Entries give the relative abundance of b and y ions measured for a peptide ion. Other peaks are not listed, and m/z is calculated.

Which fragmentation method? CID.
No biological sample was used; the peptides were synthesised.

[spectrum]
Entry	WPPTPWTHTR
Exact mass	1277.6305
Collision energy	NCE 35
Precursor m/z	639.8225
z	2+
276.167, 0.03 y2
284.139, 0.15 b2
381.192, 0.04 b3
399.206, 0.10 y6 2+
413.226, 0.03 y3
449.730, 0.03 y7 2+
482.240, 0.10 b4
498.257, 0.23 y8 2+
502.243, 0.05 b8 2+
514.273, 0.05 y4
546.783, 0.59 y9 2+
552.767, 0.06 b9 2+
579.293, 0.04 b5
700.353, 0.02 y5
765.372, 0.01 b6
797.405, 0.28 y6
866.420, 0.02 b7
898.453, 0.05 y7
995.506, 1.00 y8
1003.478, 0.03 b8
1092.558, 0.01 y9
1104.526, 0.03 b9

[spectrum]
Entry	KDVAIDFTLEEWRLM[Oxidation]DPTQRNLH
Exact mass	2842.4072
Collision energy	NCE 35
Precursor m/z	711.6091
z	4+
223.126, 0.01 y5 3+
244.129, 0.01 b2
256.809, 0.01 y6 3+
264.163, 0.01 b5 2+
269.161, 0.01 y2
270.156, 0.01 y4 2+
289.159, 0.01 y7 3+
327.502, 0.01 y8 3+
334.185, 0.01 y5 2+
343.198, 0.01 b3
383.204, 0.01 y3
384.709, 0.01 y6 2+
395.211, 0.01 b7 2+
414.208, 0.01 y10 3+
414.235, 0.01 b4
433.236, 0.63 y7 2+
466.242, 0.01 y11 3+
490.749, 0.01 y8 2+
502.277, 0.01 b9 2+
527.319, 0.03 b5
528.268, 0.05 y12 3+
535.275, 0.01 b13 3+
539.305, 0.02 y4
564.267, 0.01 y9 2+
566.798, 0.01 b10 2+
571.283, 0.02 y13 3+
572.970, 0.01 b14 3+
614.297, 0.02 y14 3+
620.809, 0.01 y10 2+
631.319, 0.02 b11 2+
642.346, 0.05 b6
651.992, 0.03 y15 3+
660.324, 0.01 b16 3+
667.363, 0.04 y5
685.674, 0.02 y16 3+
698.859, 0.01 y11 2+
724.359, 0.01 b12 2+
726.358, 0.01 b18 3+
734.697, 0.06 y17 3+
768.411, 0.04 y6
773.039, 0.08 y18 3+
789.414, 0.03 b7
791.899, 0.06 y12 2+
802.409, 0.02 b13 2+
810.734, 0.07 y19 3+
821.078, 0.01 b20 3+
856.420, 0.07 y13 2+
858.951, 0.04 b14 2+
859.092, 0.04 b21 3+
865.464, 0.05 y7
867.436, 0.16 y21 3+
890.462, 0.04 b8
905.778, 0.29 y22 3+
920.942, 0.12 y14 2+
932.469, 0.01 b15 2+
977.484, 0.08 y15 2+
980.491, 0.03 y8
989.983, 1.00 b16 2+
1003.546, 0.02 b9
1028.007, 0.06 y16 2+
1038.509, 0.01 b17 2+
1089.033, 0.01 b18 2+
1101.542, 0.04 y17 2+
1127.526, 0.02 y9
1132.589, 0.01 b10
1159.055, 0.09 y18 2+
1215.597, 0.02 y19 2+
1231.113, 0.01 b20 2+
1240.610, 0.01 y10
1251.116, 0.01 y20 2+
1261.631, 0.02 b11
1300.650, 0.01 y21 2+
1344.676, 0.01 b22 2+
1447.710, 0.01 b12
1582.791, 0.01 y12
1603.812, 0.01 b13
1716.896, 0.01 b14

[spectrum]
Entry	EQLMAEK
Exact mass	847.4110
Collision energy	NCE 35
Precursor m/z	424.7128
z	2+
147.113, 0.16 y1
258.108, 0.17 b2
276.155, 0.50 y2
296.162, 0.06 y5 2+
347.193, 1.00 y3
360.191, 0.28 y6 2+
371.193, 0.08 b3
478.233, 0.37 y4
502.233, 0.10 b4
573.270, 0.20 b5
591.317, 0.24 y5
702.313, 0.25 b6
719.376, 0.09 y6

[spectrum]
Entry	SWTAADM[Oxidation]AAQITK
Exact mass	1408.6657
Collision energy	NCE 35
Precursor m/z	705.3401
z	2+
248.160, 0.31 y2
274.119, 0.26 b2
316.192, 0.02 y6 2+
361.245, 0.59 y3
375.166, 0.19 b3
446.203, 0.08 b4
447.223, 0.03 y8 2+
489.303, 0.86 y4
517.241, 0.22 b5
518.261, 0.08 y10 2+
560.340, 0.55 y5
568.784, 0.86 y11 2+
631.377, 0.41 y6
632.267, 0.21 b6
778.413, 0.28 y7
779.303, 0.17 b7
850.340, 0.22 b8
893.440, 1.00 y8
921.377, 0.57 b9
964.477, 0.88 y9
1035.514, 0.79 y10
1049.436, 0.54 b10
1136.562, 0.89 y11
1162.520, 0.77 b11
1263.567, 0.68 b12

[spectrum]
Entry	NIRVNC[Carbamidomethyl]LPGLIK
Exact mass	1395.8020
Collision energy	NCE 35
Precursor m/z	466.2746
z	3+
147.113, 0.01 y1
187.144, 0.01 y3 2+
192.621, 0.01 b3 2+
228.134, 0.07 b2
242.156, 0.01 b4 2+
260.197, 0.01 y2
264.181, 0.10 y5 2+
299.177, 0.02 b5 2+
320.723, 0.01 y6 2+
373.281, 0.03 y3
379.192, 0.24 b6 2+
384.235, 0.02 b3
400.739, 0.02 y7 2+
430.302, 0.03 y4
435.734, 0.32 b7 2+
457.760, 0.04 y8 2+
483.304, 0.02 b4
484.261, 0.01 b8 2+
507.294, 0.02 y9 2+
527.355, 1.00 y5
569.313, 0.02 b10 2+
585.345, 0.60 y10 2+
597.347, 0.02 b5
640.439, 0.06 y6
641.887, 0.04 y11 2+
757.377, 0.09 b6
800.470, 0.02 y7
870.461, 0.02 b7
914.513, 0.01 y8
967.514, 0.01 b8
1013.581, 0.01 y9
1024.536, 0.01 b9
1137.620, 0.01 b10

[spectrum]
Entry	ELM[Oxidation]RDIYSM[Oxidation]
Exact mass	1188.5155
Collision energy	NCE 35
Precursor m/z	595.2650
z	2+
243.134, 0.01 b2
253.085, 0.90 y2
387.694, 0.01 b6 2+
390.169, 0.02 b3
416.149, 1.00 y3
469.226, 0.01 b7 2+
474.202, 0.03 y7 2+
512.742, 0.04 b8 2+
529.233, 0.06 y4
530.744, 0.02 y8 2+
546.270, 0.07 b4
644.260, 0.04 y5
661.297, 0.04 b5
774.381, 0.62 b6
800.361, 0.11 y6
937.445, 0.74 b7
947.396, 0.09 y7
1024.477, 0.26 b8

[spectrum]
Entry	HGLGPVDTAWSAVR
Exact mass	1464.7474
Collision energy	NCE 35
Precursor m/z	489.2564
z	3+
154.589, 0.01 b3 2+
173.116, 0.01 y3 2+
175.119, 0.03 y1
183.100, 0.01 b4 2+
195.088, 0.01 b2
231.627, 0.03 b5 2+
274.187, 0.06 y2
281.161, 0.02 b6 2+
308.172, 0.01 b3
309.672, 0.13 y5 2+
338.674, 0.02 b7 2+
345.190, 0.20 y6 2+
345.224, 0.20 y3
365.193, 0.04 b4
389.198, 0.13 b8 2+
395.714, 0.05 y7 2+
424.717, 0.52 b9 2+
432.257, 0.44 y4
453.227, 0.05 y8 2+
462.246, 0.04 b5
502.762, 0.02 y9 2+
517.756, 0.46 b10 2+
551.288, 0.01 y10 2+
561.272, 0.40 b11 2+
561.314, 0.40 b6
579.799, 0.01 y11 2+
596.791, 0.09 b12 2+
618.336, 1.00 y5
636.341, 0.01 y12 2+
646.325, 0.09 b13 2+
664.852, 0.01 y13 2+
676.341, 0.08 b7
689.373, 0.05 y6
777.389, 0.05 b8
790.421, 0.02 y7
848.426, 0.16 b9
905.448, 0.01 y8
1004.516, 0.01 y9
1034.505, 0.01 b10
1192.575, 0.01 b12

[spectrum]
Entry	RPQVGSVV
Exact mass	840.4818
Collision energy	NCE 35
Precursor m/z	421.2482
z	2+
217.155, 0.08 y2
241.148, 0.01 b4 2+
254.161, 0.15 b2
304.187, 0.04 y3
313.174, 0.04 b6 2+
361.208, 0.14 y4
362.709, 1.00 b7 2+
382.220, 0.05 b3
460.277, 0.03 y5
481.288, 0.10 b4
538.310, 0.03 b5
588.335, 0.08 y6
625.342, 0.23 b6
724.410, 0.88 b7

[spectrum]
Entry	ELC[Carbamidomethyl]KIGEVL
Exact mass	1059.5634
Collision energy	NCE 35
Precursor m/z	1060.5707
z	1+
360.213, 0.01 y3
403.165, 0.07 b3
417.234, 0.01 y4
530.318, 0.03 y5
531.260, 0.12 b4
644.344, 0.40 b5
658.413, 0.10 y6
701.365, 0.12 b6
818.444, 0.17 y7
830.408, 0.39 b7
929.476, 1.00 b8
931.528, 0.06 y8

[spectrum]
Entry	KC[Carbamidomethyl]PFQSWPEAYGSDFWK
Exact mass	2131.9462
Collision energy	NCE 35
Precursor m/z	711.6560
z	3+
267.131, 0.01 b4 2+
289.133, 0.03 b2
298.147, 0.04 y4 2+
331.160, 0.02 b5 2+
333.192, 0.02 y2
370.174, 0.03 y6 2+
386.186, 0.03 b3
467.716, 0.10 b7 2+
480.261, 0.06 y3
487.224, 0.10 y8 2+
516.242, 0.07 b8 2+
533.254, 0.05 b4
580.763, 0.14 b9 2+
595.287, 0.10 y4
600.272, 0.89 y10 2+
616.282, 0.20 b10 2+
661.313, 0.14 b5
682.320, 0.23 y5
693.312, 1.00 y11 2+
697.814, 0.60 b11 2+
736.828, 0.09 y12 2+
739.341, 0.30 y6
748.345, 0.12 b6
800.857, 0.03 y13 2+
827.354, 0.10 b14 2+
900.888, 0.20 b15 2+
902.404, 0.19 y7
922.918, 0.08 y15 2+
934.424, 0.34 b7
973.441, 0.10 y8
993.928, 0.13 b16 2+
1031.477, 0.01 b8
1102.484, 0.05 y9
1160.519, 0.03 b9
1199.537, 0.21 y10
1231.556, 0.03 b10
1385.616, 0.01 y11
1394.620, 0.01 b11
1472.648, 0.01 y12

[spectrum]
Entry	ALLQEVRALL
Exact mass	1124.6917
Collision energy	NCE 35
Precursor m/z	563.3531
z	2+
185.128, 0.03 b2
245.186, 0.05 y2
286.200, 0.01 y5 2+
298.213, 0.04 b3
316.223, 0.05 y3
405.745, 0.07 b7 2+
426.271, 0.03 b4
441.264, 0.52 b8 2+
471.293, 0.15 y8 2+
472.324, 0.16 y4
497.806, 1.00 b9 2+
555.314, 0.04 b5
571.393, 0.08 y5
654.382, 0.05 b6
700.435, 0.06 y6
810.483, 0.10 b7
828.494, 0.07 y7
881.520, 0.30 b8
941.578, 0.04 y8
994.604, 0.10 b9